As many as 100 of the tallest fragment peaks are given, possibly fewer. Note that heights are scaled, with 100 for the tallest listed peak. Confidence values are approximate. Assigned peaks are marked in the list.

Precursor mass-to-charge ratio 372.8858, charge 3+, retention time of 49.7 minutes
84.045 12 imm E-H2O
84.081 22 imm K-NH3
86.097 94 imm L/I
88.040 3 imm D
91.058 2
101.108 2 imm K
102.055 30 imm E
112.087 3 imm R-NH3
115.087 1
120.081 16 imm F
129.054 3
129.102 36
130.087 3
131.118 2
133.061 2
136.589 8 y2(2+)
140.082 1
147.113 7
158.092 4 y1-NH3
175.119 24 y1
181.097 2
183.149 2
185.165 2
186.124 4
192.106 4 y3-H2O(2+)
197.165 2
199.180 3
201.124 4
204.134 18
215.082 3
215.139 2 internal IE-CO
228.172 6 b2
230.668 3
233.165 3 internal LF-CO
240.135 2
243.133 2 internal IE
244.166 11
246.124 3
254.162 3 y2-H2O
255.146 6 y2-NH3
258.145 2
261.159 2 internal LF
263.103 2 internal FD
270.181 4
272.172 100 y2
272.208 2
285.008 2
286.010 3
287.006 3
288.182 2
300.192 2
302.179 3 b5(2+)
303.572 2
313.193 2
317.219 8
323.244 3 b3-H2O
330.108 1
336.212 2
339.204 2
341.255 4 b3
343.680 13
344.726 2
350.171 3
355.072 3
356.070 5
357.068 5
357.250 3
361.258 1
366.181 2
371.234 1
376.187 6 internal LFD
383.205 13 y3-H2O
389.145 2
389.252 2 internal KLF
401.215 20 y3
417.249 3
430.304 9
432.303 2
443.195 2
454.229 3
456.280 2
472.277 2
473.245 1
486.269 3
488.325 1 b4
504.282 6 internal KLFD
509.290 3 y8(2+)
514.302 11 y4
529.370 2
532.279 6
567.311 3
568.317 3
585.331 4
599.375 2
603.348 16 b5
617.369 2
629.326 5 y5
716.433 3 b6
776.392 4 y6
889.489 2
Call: VKLFDIEPR
Confidence in the match: 99%
Mods: none
Mass error: +1.5 ppm
Intensity explained: 65%
Backbone bonds with an ion: 8 of 8
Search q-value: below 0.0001
From protein: Lambda-crystallin homolog (CRYL1, Q8SPX7)

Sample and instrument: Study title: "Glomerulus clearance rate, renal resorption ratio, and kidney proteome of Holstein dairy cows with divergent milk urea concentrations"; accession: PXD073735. Derived from Bos taurus. Sample conditions: strain: German Holstein; material: kidney cortex and medulla; medium: total mixed ration, 15% crude protein. Digestion protease: trypsin. Data were collected on Q Exactive HF.